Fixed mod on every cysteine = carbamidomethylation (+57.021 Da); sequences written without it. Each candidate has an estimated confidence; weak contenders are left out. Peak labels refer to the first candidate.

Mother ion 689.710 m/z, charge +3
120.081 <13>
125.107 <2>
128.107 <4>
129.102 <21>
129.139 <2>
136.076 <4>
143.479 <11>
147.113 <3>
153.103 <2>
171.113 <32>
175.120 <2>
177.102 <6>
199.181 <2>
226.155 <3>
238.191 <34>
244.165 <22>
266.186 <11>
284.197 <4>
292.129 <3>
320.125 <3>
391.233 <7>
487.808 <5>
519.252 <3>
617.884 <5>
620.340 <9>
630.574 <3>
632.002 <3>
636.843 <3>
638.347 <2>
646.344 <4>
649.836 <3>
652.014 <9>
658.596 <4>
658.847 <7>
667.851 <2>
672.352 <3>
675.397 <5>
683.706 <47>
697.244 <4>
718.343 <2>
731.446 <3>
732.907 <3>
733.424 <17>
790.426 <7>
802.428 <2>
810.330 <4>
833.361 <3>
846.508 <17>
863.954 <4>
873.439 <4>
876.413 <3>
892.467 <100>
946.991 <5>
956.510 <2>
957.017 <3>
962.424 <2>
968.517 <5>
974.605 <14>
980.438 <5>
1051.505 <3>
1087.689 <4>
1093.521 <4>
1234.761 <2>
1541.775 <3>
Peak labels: y1 147.113, y2 244.165, y3 391.233, y5 620.340, y6 733.424, y7 846.508, y8 974.605, y8++ 487.808, y9 1087.689, y10 1234.761, y10++ 617.884, y11++ 675.397, y12++ 732.907, y13++ 790.426, y14++ 863.954, y15++ 892.467, y16++ 956.510, b2 284.197, b3++ 171.113, b6 718.343, b7 833.361, b8 980.438, b9 1093.521, b11++ 667.851, y1-H2O 129.102, y2-H2O 226.155, b2-H2O 266.186, b8-H2O 962.424, b11-H2O++ 658.847, a1 128.107, precursor-H2O+++ 683.706, internal GFD 320.125, imm(F) 120.081, y16++ M+1 957.017
Proposed peptide: (ac)-IKGFDDDFIKLLTQFPK
Certainty: 75%

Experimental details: This sample is of Caenorhabditis elegans origin. Recorded for this sample: treatment: BS3 cross-linking; dose: 0.5 mM BS3; extract: in-gel trypsin digest of cross-linked bands. The proteins were cleaved with trypsin. The instrument used was Orbitrap Ascend.